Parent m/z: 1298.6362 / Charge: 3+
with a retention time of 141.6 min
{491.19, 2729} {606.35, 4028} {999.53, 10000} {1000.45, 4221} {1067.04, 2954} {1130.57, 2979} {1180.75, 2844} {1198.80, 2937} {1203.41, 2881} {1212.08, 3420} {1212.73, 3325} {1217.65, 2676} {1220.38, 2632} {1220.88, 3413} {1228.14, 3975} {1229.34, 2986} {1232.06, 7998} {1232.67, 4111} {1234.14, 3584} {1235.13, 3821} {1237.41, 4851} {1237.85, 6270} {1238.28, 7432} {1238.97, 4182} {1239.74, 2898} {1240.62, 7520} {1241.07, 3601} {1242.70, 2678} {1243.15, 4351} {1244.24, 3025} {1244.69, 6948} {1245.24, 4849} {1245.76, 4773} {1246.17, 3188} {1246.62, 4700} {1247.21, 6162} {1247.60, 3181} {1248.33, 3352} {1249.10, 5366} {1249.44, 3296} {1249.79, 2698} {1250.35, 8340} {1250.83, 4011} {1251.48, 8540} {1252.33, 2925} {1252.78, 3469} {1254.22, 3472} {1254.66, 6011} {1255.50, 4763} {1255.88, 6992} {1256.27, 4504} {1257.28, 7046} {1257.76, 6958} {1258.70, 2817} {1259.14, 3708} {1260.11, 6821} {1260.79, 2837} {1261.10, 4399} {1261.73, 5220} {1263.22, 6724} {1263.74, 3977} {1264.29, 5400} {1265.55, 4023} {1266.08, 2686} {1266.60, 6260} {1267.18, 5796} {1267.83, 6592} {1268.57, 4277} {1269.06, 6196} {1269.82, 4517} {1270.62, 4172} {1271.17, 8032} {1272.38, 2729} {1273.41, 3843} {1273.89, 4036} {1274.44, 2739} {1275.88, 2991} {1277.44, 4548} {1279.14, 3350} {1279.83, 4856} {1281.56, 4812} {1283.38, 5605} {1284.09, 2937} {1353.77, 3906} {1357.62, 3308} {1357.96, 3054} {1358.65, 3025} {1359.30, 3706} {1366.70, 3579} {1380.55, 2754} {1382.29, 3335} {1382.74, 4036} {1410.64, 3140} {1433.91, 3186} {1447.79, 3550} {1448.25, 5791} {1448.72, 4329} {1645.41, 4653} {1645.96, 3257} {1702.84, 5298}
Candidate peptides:
1) [+304.2054]-ADN[+0.9840]NFNK[+304.2054]EQQNAFYEILNMPNLNEEQR with an M+1 precursor - very low
2) [+304.2054]-ADN[+0.9840]NFNK[+304.2054]EQQN[+0.9840]AFYEILNMPNLNEEQR - very low
3) [+304.2054]-ADN[+0.9840]NFNK[+304.2054]EQQNAFYEILN[+0.9840]MPNLNEEQR - very low
Measured neutral mass: 3892.887 Da (M+1 peak)
Labelled peaks (top candidate): y8+ 999.53 | y9+ 1130.57 | y10+ 1244.69 | y11+ 1357.62 | y20++ 1240.62 | b2+ 491.19 | b3+ 606.35 | b15++ 1212.08 | b16++ 1268.57 | b18++ 1382.29 | b19++ 1447.79 | y8+ 13C 1000.45

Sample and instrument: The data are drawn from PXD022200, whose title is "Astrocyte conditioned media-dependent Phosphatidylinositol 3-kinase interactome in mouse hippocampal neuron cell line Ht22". The biological source of the sample is Mus musculus. The study asks which proteins bind neuronal PI3K in response to astrocyte-secreted signals. Sample details: strain: Ht22; material: cells; extract: PI3K p85 immunoprecipitate; mixed channels: astrocyte conditioned media x3, cell-free media x3, blocking-peptide negative control. The digest was prepared with trypsin. Setup: Orbitrap Fusion, CID. Fragment tolerance: 0.5 m/z.